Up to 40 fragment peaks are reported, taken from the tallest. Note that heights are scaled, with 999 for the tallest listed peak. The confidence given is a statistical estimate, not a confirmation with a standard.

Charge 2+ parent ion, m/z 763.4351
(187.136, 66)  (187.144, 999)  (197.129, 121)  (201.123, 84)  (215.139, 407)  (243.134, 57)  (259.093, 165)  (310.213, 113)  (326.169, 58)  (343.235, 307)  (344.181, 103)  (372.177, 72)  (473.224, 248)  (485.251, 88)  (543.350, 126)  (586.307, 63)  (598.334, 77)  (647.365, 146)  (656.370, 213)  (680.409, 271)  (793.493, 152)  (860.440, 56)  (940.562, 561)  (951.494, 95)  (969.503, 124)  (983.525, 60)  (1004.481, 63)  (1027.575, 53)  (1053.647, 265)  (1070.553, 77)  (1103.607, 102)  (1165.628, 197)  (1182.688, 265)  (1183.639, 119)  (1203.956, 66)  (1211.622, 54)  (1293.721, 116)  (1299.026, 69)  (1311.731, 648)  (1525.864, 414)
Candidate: TIEEIFLHSLPVK (99%)
Molecular formula: C72H116N16O20; Theoretical neutral mass: 1524.8552 Da; Explained intensity: 89%; From protein: Small ribosomal subunit protein uS5 (RPS2, P25443); Position in protein: 52-64; Taxon: Saccharomyces cerevisiae; Cleavage: one end was not made by the enzyme; Residues whose order the peaks leave open: T1-I2, P11-K13
Assignments: 343.235 (y3+); 543.350 (y5+); 680.409 (y6+); 793.493 (y7+); 940.562 (y8+); 1053.647 (y9+); 1182.688 (y10+); 1311.731 (y11+); 656.370 (y11++); 215.139 (b2+); 344.181 (b3+); 473.224 (b4+); 586.307 (b5+); 983.525 (b8+); 1070.553 (b9+); 1183.639 (b10+); 1293.721 (y11-H2O+); 647.365 (y11-H2O++); 197.129 (b2-H2O+); 326.169 (b3-H2O+); 1165.628 (b10-H2O+); 187.144 (a2+); 1525.864 (parent+); 201.123 (SL internal); 243.134 (IE internal); 259.093 (EE internal); 310.213 (LPV internal); 372.177 (IEE internal); 485.251 (FLHS internal)

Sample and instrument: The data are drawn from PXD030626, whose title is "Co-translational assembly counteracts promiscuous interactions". Organism: Saccharomyces cerevisiae. The digestion used trypsin. Spectra from Orbitrap Fusion Lumos. Fragment peaks have been charge-reduced to 1+ wherever their charge could be determined.